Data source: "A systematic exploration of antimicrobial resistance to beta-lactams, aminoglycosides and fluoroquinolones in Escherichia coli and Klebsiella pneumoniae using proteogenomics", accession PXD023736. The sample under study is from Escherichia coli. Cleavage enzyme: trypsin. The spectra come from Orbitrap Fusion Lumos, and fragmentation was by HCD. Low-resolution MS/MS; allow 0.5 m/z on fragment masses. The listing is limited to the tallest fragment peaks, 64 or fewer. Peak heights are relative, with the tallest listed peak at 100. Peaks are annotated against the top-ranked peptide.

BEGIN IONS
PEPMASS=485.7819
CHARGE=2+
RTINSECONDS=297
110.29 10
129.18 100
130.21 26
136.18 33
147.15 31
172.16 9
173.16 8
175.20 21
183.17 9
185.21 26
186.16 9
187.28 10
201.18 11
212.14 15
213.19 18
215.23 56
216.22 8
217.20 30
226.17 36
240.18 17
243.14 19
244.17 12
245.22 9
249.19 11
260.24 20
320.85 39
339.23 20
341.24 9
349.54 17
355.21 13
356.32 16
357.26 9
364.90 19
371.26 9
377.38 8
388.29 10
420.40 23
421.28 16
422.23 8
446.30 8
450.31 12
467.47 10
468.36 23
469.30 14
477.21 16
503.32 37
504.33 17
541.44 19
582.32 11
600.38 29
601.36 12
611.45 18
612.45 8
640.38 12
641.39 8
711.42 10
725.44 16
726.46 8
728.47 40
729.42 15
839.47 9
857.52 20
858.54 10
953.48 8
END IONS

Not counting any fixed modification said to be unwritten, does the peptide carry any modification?
Negative.

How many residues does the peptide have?
Length: 8 residues.

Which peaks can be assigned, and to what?
y1 at 147.15, y2 at 260.24, y3 at 388.29, y5 at 600.38, y6 at 728.47, y6++ at 364.90, y7 at 857.52, b2 at 243.14, b3 at 371.26, b6 at 711.42, y1-H2O at 129.18, y5-H2O at 582.32, y7-H2O at 839.47, a2 at 215.23, y4-NH3 or b4-H2O at 468.36, y5 M+1 at 601.36, y6 M+1 at 729.42, y7 M+1 at 858.54

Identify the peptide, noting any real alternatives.
LEKDPQLK (99%)

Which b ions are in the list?
b2, b3 and b6.